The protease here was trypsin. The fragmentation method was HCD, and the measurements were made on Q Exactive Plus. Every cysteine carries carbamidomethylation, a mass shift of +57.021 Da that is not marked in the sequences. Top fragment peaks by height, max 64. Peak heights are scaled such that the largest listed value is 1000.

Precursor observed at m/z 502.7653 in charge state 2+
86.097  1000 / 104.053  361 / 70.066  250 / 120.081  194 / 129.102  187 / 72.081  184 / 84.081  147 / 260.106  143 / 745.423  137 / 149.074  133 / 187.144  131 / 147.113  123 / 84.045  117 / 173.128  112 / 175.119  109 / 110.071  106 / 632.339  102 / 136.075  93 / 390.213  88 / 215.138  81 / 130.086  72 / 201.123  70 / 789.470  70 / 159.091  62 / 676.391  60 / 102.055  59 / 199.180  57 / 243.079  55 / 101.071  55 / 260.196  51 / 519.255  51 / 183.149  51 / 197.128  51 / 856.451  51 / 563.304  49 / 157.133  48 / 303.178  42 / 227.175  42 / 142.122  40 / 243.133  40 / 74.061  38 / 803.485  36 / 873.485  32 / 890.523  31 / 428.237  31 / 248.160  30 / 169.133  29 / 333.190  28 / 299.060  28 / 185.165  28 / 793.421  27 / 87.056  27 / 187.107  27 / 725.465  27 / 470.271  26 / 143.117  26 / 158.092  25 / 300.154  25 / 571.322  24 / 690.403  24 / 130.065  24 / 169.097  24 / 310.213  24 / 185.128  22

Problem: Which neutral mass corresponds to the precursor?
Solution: The calculation (m/z − 1.00728) × 2 returns 1003.516 Da.

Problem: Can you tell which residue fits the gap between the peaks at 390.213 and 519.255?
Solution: The interval measures 129.042 and matches glutamate (E), residue mass 129.043.

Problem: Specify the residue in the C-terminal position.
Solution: Lysine, K.

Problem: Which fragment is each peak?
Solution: {"imm. L/I": 86.097, "imm. M": 104.053, "y1-H2O": 129.102, "imm. K-NH3": 84.081, "b2": 260.106, "y6": 745.423, "y1": 147.113, "imm. E-H2O": 84.045, "y5": 632.339, "y3": 390.213, "internal LE-CO": 215.138, "y1-NH3": 130.086, "imm. W": 159.091, "imm. E": 102.055, "internal IL-CO": 199.180, "b2-NH3": 243.079, "imm. Q": 101.071, "y4": 519.255, "y7-NH3": 856.451, "internal IL": 227.175, "internal LE": 243.133, "y7": 873.485, "y7-H2O++": 428.237, "y2": 333.190, "internal LEG": 300.154}

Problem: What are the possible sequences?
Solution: MQILEGWK
Probability correct: 0.99

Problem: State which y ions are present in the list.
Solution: y1, y2, y3, y4, y5, y6 and y7.

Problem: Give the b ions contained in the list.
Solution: b2.

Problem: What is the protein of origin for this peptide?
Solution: NAD(P)H dehydrogenase [quinone] 1 (Nqo1, Q64669), residues 202 to 209.